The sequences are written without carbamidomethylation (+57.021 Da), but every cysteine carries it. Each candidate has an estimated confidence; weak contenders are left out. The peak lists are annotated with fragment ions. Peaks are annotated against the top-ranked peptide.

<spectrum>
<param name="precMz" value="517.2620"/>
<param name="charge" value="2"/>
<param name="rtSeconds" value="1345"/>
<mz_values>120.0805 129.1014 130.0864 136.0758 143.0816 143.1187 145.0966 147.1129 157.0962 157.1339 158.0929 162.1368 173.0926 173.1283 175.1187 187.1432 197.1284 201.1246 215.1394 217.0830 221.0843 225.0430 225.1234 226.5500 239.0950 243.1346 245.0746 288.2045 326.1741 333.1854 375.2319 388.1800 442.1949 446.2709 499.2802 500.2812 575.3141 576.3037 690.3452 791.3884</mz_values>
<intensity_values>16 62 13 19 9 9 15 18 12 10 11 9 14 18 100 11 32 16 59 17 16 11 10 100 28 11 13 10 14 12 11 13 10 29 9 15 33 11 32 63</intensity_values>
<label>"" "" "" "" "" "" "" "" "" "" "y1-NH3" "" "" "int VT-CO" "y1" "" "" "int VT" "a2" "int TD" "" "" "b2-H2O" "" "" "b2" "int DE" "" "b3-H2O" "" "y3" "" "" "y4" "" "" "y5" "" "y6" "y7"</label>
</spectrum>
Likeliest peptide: ELTDEAVTR
Conf.: 0.99
Competing matches: none close
PTMs: none; Mass error: +0.7 ppm; Matched intensity: 47%; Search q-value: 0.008; Order not shown by the fragments: E1-L2, V7-T8

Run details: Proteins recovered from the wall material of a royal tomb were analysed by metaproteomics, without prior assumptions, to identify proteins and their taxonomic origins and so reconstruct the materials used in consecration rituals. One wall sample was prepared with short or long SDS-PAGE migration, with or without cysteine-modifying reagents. Sample details: material: tomb wall material. The protease here was trypsin. Note that the data were acquired on Orbitrap Exploris 480 with HCD fragmentation.